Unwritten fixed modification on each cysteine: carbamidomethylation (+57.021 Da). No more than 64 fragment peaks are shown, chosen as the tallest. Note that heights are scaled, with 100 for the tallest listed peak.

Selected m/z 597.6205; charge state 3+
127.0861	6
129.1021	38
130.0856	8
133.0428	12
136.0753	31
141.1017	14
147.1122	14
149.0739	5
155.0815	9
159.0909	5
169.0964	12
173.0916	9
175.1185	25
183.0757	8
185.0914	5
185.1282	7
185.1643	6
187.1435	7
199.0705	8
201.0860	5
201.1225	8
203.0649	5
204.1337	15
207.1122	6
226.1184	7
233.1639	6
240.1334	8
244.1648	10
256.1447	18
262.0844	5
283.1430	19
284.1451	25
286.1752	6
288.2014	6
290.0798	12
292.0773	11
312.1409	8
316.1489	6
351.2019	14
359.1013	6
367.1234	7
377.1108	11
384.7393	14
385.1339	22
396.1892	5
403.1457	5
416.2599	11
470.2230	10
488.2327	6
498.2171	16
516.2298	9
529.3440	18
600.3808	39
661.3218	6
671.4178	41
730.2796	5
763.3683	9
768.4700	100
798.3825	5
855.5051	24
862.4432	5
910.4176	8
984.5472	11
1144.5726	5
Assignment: EASDIMCESPAALQLR, secure
PTMs: only the fixed ones
Precursor mass error: +3.2 ppm
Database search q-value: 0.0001
Precursor neutral mass: 1789.840 Da
What each peak is:
127.0861	6 = n/a
129.1021	38 = n/a
130.0856	8 = n/a
133.0428	12 = immonium C(cam)
136.0753	31 = n/a
141.1017	14 = internal PA-CO
147.1122	14 = n/a
149.0739	5 = n/a
155.0815	9 = n/a
159.0909	5 = n/a
169.0964	12 = internal PA
173.0916	9 = a2+
175.1185	25 = y1+
183.0757	8 = b2-H2O+
185.0914	5 = internal SP
185.1282	7 = internal AL
185.1643	6 = n/a
187.1435	7 = n/a
199.0705	8 = n/a
201.0860	5 = b2+
201.1225	8 = n/a
203.0649	5 = internal SD
204.1337	15 = n/a
207.1122	6 = n/a
226.1184	7 = n/a
233.1639	6 = n/a
240.1334	8 = internal PAA
244.1648	10 = n/a
256.1447	18 = n/a
262.0844	5 = internal CE-CO
283.1430	19 = n/a
284.1451	25 = n/a
286.1752	6 = n/a
288.2014	6 = y2+
290.0798	12 = internal CE
292.0773	11 = internal MC
312.1409	8 = n/a
316.1489	6 = internal SDI
351.2019	14 = n/a
359.1013	6 = internal CES-H2O
367.1234	7 = n/a
377.1108	11 = internal CES
384.7393	14 = y7++
385.1339	22 = b4-H2O+
396.1892	5 = n/a
403.1457	5 = b4+
416.2599	11 = y3+
470.2230	10 = n/a
488.2327	6 = a5+
498.2171	16 = b5-H2O+
516.2298	9 = b5+
529.3440	18 = y4+
600.3808	39 = y5+
661.3218	6 = n/a
671.4178	41 = y6+
730.2796	5 = n/a
763.3683	9 = n/a
768.4700	100 = y7+
798.3825	5 = n/a
855.5051	24 = y8+
862.4432	5 = n/a
910.4176	8 = n/a
984.5472	11 = y9+
1144.5726	5 = y10+

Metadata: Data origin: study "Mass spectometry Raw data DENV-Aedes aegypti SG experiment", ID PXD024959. Organisms in this study: Aedes aegypti and Dengue virus. Digestion enzyme: trypsin.